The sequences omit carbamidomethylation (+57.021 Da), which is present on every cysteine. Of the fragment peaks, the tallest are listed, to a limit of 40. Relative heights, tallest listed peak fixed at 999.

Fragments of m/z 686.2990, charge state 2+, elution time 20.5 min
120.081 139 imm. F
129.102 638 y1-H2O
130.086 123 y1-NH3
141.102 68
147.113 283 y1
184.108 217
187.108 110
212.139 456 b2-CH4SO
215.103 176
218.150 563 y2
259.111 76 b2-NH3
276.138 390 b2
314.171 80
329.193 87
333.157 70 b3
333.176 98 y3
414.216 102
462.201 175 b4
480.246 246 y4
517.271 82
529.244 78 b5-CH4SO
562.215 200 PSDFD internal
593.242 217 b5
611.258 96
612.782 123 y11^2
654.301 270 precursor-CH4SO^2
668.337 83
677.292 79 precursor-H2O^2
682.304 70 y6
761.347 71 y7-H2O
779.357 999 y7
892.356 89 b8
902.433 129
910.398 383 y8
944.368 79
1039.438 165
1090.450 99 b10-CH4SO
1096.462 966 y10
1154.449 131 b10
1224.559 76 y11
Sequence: M(+15.99)KGEMPSDFDAK
Chance of being right: 0.99
Modifications: oxidation on M1; Theoretical neutral mass: 1370.5846 Da; Error: -0.9 ppm; Bond coverage: 10 of 11; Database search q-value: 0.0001

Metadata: Proteins were proteolysed with trypsin. Measured on Orbitrap Exploris 480 (HCD).